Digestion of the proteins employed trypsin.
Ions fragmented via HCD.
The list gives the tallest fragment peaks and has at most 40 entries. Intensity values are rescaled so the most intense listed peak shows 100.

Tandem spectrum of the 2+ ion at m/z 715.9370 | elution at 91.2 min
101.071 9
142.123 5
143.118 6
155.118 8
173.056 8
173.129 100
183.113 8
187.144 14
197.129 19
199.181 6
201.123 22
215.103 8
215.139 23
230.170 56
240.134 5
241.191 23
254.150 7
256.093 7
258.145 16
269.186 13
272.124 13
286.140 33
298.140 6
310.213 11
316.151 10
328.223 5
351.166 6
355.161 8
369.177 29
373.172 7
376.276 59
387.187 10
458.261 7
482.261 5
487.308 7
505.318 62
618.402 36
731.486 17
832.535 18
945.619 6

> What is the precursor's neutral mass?
1429.859 Da, from (m/z − 1.00728) × 2.

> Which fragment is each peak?
173.129 a2, 505.318 y2, 376.276 y1, 230.170 tag ion, 618.402 y3, 286.140 int(DGL), 215.139 int(LT), 201.123 b2, 197.129 int(LT-H2O), 832.535 y5, 731.486 y4, 187.144 int(LT-CO), 272.124 int(VDG), 310.213 int(LLT-H2O), 316.151 b3, 183.113 b2-H2O, 355.161 b4-H2O, 173.056 int(DG), 215.103 int(VD), 373.172 b4, 487.308 y2-H2O, 298.140 b3-H2O, 945.619 y6, 328.223 int(LLT)

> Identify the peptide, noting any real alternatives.
TVDGLLTLIEK[TMT6plex] [99%]

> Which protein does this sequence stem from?
Cullin-4A (Cul4, Q5BI50), residues 253 to 263.

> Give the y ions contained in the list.
y1, y2, y3, y4, y5 and y6.

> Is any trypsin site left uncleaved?
None.